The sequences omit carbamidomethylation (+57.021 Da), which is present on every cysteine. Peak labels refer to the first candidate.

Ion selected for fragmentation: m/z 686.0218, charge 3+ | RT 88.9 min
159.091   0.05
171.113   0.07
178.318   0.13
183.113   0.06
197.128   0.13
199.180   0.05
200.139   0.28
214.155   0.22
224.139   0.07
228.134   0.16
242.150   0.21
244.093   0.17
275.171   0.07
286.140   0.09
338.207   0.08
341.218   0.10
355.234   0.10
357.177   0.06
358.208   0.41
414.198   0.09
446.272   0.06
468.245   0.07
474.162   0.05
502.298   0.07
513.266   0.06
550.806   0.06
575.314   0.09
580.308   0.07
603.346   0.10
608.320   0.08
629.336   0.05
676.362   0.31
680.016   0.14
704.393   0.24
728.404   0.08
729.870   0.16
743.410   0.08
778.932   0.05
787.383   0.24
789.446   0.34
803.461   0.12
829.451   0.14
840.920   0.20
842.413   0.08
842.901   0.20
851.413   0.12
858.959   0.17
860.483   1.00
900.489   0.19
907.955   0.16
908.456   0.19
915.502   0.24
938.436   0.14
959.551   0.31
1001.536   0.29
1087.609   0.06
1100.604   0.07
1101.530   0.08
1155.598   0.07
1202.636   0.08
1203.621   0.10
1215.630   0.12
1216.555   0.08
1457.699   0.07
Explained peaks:
  358.208 y3 +PNK
  629.336 y5 +RD
  728.404 y6 +V
  829.451 y7 +T
  900.489 y8 +A
  1001.536 y9 +T
  1100.604 y10 +V
  550.806 y10++
  1215.630 y11 +D
  608.320 y11++
  729.870 y13++ +GW
  787.383 y14++ +D
  851.413 y15++ +Q
  907.955 y16++ +L
  242.150 b2 +QL
  355.234 b3 +L
  842.413 y15-H2O++
  842.901 y15-NH3++
  224.139 b2-H2O
  338.207 b3-NH3
  580.308 b5-H2O
  938.436 b8-H2O
  840.920 b15-H2O++
  214.155 a2
  680.016 precursor-H2O+++
  244.093 internal QD
  357.177 internal LQD
  474.162 internal DGWD
  159.091 imm W
  908.456 y16++ M+1
Assignment: QLLQDGWDVTATVRDPNK (99%)
Intensity explained: 45% | Backbone bonds with an ion: 12 of 17 | Neutral mass: 2055.044 Da | Order taken from the database: Q1-L2, G6-W7, R14-D15, P16-K18
Looks chimeric with: GLDQVALTEAISR, 2+, precursor 686.88. Ions: b2 171.113, b3 286.140, b4 414.198, y4 446.272, b5 513.266, y5 575.314, y6 676.362, y7 789.446, y8 860.483, y9 959.551, y10 1087.609, y11 1202.636

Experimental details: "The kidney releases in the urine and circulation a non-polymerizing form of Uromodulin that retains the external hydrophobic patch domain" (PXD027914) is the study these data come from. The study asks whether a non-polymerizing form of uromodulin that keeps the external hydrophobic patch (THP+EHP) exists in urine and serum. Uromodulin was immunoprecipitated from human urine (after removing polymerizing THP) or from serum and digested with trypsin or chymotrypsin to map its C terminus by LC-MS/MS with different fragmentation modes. Sample conditions: organism: Homo sapiens; method: Orbitrap Fusion Lumos, trypsin digest, EThcD. Digested with trypsin. Fragmentation type: HCD.